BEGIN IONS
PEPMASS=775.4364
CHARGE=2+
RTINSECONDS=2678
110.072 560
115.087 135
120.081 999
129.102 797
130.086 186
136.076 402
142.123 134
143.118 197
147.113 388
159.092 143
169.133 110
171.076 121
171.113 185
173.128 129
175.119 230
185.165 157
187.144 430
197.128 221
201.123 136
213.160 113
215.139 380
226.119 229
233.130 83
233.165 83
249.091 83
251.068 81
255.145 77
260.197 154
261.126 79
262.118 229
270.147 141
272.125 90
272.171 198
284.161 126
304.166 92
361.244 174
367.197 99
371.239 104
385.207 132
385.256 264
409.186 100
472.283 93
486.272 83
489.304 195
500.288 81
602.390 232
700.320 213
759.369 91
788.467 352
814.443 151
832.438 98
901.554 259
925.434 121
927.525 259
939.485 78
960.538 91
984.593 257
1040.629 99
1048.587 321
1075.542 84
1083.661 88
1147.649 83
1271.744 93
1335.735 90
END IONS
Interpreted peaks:
  129.102 y1-H2O
  130.086 y1-NH3
  147.113 y1
  159.092 imm W
  187.144 a2
  197.128 b2-H2O
  215.139 b2
  260.197 y2
  284.161 b3-H2O
  361.244 y3
  385.207 b4-H2O
  489.304 y4
  602.390 y5
  788.467 y6
  901.554 y7
  984.593 y8-CH4SO
  1048.587 y8
  1083.661 y9-CH4SO
  1147.649 y9
  1271.744 y11-CH4SO
  1335.735 y11
Assignment: LTSTVM(ox)LWLQTIK
Conf.: 0.99
Molecular formula: C71H120N16O20S
Mass error: -0.2 ppm
Matched intensity: 42%
Bond coverage: 10 of 12
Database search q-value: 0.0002
Neutral mass: 1548.858 Da
Order not shown by the fragments: L1-T2, S3-T4

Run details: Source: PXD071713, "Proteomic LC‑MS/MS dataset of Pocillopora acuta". This sample is of Pocillopora acuta origin. Digestion: trypsin. These are HCD spectra acquired on Q Exactive HF.